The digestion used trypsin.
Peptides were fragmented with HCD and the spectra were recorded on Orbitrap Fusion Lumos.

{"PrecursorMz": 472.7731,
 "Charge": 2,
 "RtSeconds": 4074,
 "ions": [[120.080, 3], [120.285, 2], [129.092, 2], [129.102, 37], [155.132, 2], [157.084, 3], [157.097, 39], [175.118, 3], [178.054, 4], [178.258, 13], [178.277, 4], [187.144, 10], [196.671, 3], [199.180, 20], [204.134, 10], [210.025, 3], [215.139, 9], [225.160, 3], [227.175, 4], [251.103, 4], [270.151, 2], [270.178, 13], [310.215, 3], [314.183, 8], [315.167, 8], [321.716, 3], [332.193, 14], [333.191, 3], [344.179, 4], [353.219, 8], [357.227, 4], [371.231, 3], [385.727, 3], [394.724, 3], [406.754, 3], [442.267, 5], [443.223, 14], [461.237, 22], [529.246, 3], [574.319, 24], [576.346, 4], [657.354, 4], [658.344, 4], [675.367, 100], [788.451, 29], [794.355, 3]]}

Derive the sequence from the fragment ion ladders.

A neutral mass of 943.532 Da follows from the precursor at m/z 472.7731 with charge 2+.

Here is the y series, read from the C-terminus and starting from water plus a proton (19.018):
y2 204.134: +185.116 = maybe G + K; order not shown
y3 332.193: +128.059 = Q
y4 461.237: +129.044 = E
y5 574.319: +113.082 = L/I
y6 675.367: +101.048 = T
y7 788.451: +113.084 = L/I
Delta mass, final y ion to intact peptide (MH+): 156.09 = maybe R, or G + V; order not shown

b ions read from the N-terminal end; the starting point is a proton (1.007):
b(n) 157.097: +156.090 = maybe R, or G + V; order not shown
b(n) 270.178: +113.081 = L/I
b(n) 371.231: +101.053 = T

Sequence with mass gaps: [gap 156.090]LTLEQ[gap 185.116]. Mass does not tell L from I, so L stands for either.

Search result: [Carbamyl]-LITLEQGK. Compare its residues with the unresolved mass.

156.090 = [Carbamyl]-L (calculated 156.090)
185.116 = GK (calculated 185.116)
Peptide mass: 943.534 Da (calculated).

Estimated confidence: high, 85%
Labelled peaks: 129.102 is a1; 157.097 is b1; 187.144 is internal IT-CO; 204.134 is y2; 215.139 is internal IT; 270.178 is b2; 314.183 is y3-H2O; 315.167 is y3-NH3; 332.193 is y3; 344.179 is internal TLE; 353.219 is b3-H2O; 371.231 is b3; 385.727 is y7-H2O++; 443.223 is y4-H2O; 461.237 is y4; 574.319 is y5; 657.354 is y6-H2O; 658.344 is y6-NH3; 675.367 is y6; 788.451 is y7